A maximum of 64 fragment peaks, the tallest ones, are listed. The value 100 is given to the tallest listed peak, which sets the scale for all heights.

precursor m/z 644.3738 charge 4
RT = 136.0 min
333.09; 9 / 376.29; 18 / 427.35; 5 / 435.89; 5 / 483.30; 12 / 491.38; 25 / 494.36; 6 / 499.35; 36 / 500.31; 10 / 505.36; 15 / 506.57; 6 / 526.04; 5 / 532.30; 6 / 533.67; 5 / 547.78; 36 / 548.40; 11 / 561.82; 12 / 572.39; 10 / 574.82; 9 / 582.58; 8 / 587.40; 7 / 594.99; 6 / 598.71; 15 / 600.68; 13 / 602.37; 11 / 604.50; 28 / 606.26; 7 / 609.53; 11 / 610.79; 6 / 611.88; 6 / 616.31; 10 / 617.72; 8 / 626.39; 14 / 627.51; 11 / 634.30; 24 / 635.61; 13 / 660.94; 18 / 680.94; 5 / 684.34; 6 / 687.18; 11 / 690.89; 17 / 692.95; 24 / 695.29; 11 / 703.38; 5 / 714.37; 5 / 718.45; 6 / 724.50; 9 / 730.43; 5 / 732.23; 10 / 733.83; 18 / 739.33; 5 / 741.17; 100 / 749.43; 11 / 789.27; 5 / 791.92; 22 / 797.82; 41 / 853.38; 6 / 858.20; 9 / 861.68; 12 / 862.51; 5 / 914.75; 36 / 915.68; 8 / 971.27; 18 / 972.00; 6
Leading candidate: [+229.1629]-IGVPQEQLC[+57.0215]LPLHILEEK[+229.1629] 99%
Modifications: a TMT 6/10/11-plex tag on the N-terminus, carbamidomethylation on C9 and a TMT 6/10/11-plex tag on K18
Molecular formula: C111[13C]8H198N26[15N]2O32S
Theoretical neutral mass: 2573.4657 Da
Precursor mass error: +0.2 ppm
Intensity explained: 52%
Cleavages seen: 12 of 17
Precursor neutral mass: 2573.466 Da
Annotation:
333.09; 9 = ? / 376.29; 18 = y1 / 427.35; 5 = ? / 435.89; 5 = ? / 483.30; 12 = ? / 491.38; 25 = ? / 494.36; 6 = ? / 499.35; 36 = b3 / 500.31; 10 = b3 isotope / 505.36; 15 = y2 / 506.57; 6 = ? / 526.04; 5 = ? / 532.30; 6 = ? / 533.67; 5 = ? / 547.78; 36 = b8(2+) / 548.40; 11 = ? / 561.82; 12 = ? / 572.39; 10 = ? / 574.82; 9 = ? / 582.58; 8 = ? / 587.40; 7 = ? / 594.99; 6 = ? / 598.71; 15 = ? / 600.68; 13 = ? / 602.37; 11 = ? / 604.50; 28 = y8(2+) / 606.26; 7 = ? / 609.53; 11 = ? / 610.79; 6 = ? / 611.88; 6 = ? / 616.31; 10 = y3-H2O / 617.72; 8 = ? / 626.39; 14 = ? / 627.51; 11 = ? / 634.30; 24 = y3 / 635.61; 13 = ? / 660.94; 18 = y9(2+) / 680.94; 5 = ? / 684.34; 6 = ? / 687.18; 11 = ? / 690.89; 17 = ? / 692.95; 24 = y15(3+) / 695.29; 11 = ? / 703.38; 5 = ? / 714.37; 5 = ? / 718.45; 6 = ? / 724.50; 9 = b5 / 730.43; 5 = y4-NH3 / 732.23; 10 = ? / 733.83; 18 = ? / 739.33; 5 = ? / 741.17; 100 = y10(2+) / 749.43; 11 = ? / 789.27; 5 = ? / 791.92; 22 = ? / 797.82; 41 = y11(2+) / 853.38; 6 = b6 / 858.20; 9 = b13(2+) / 861.68; 12 = y12(2+) / 862.51; 5 = ? / 914.75; 36 = b14(2+) / 915.68; 8 = ? / 971.27; 18 = b15(2+) / 972.00; 6 = ?

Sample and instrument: Species sampled: Homo sapiens. Conditions of this sample: fraction: 17. Digestion enzyme: trypsin. Run on Orbitrap Fusion Lumos, fragmented with CID. The fragment scans are low resolution (about ±0.5 m/z).